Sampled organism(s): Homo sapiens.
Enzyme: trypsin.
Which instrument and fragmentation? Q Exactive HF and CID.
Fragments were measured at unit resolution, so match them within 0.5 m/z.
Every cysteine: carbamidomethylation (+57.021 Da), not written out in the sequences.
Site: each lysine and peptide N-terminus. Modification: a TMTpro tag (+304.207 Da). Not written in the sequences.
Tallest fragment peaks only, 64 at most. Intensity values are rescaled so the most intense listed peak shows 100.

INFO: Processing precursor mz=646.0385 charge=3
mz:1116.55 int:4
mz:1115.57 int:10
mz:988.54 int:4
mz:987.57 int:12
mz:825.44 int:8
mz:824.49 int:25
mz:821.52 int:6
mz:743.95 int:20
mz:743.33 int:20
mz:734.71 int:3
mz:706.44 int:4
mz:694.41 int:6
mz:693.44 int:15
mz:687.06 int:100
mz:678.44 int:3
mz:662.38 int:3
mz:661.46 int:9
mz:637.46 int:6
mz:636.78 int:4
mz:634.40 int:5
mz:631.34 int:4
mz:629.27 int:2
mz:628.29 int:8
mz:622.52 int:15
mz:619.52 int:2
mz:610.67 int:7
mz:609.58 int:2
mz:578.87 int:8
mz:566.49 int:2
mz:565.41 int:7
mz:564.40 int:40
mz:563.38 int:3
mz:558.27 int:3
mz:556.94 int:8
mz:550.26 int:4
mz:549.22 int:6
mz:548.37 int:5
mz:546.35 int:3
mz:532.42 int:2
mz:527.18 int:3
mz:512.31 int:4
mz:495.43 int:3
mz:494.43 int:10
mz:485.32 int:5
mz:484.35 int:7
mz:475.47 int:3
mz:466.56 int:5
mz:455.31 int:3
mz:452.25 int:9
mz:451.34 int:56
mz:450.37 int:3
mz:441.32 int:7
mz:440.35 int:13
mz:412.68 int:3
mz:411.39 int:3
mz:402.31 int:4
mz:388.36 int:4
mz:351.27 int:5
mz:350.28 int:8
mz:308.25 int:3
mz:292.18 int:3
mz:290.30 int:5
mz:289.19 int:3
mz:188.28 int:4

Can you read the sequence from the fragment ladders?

The precursor sits at m/z 646.0385 with charge 3+, so the neutral mass is 1935.094 Da.

The y-ion series, read from the C-terminus, with a start of 19.018 (water plus a proton):
y1 451.34: +432.32 = K(+304.21)
y2 564.40: +113.06 = L/I
y3 693.44: +129.04 = E
y4 821.52: +128.08 = Q
Spacing between the final y ion and MH+: 1114.58 = a gap that this step does not resolve

b ladder, starting at 1.007 for a proton, read from the N-terminus:
b? 548.37: +547.36 = a gap consistent with D + Q, or E + N, or G + W, or R + S, after taking off the terminal +304.21
b? 661.46: +113.09 = L/I
b? 824.49: +163.03 = Y
b? 987.57: +163.08 = Y
b? 1115.57: +128.00 = Q

Sequence with mass gaps: (547.36 Da)LYYQQELK. L stands for leucine or isoleucine, which have the same mass.

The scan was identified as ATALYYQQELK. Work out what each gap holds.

- (tmtpro)-ATA: calculated 547.329, observed 547.36
Total: 1935.096 Da calculated, 1935.094 Da from the precursor.

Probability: 99%
Peak labels:
451.34,y1
452.25,y1 13C
475.47,y5++
494.43,b6++
546.35,y2-H2O
548.37,b3
556.94,y6++
558.27,b7++
564.40,y2
565.41,y2 13C
622.52,b8++
661.46,b4
662.38,b4 13C
687.06,b9++
693.44,y3
694.41,y3 13C
743.33,b10++
821.52,y4
824.49,b5
825.44,b5 13C
987.57,b6
988.54,b6 13C
1115.57,b7
1116.55,b7 13C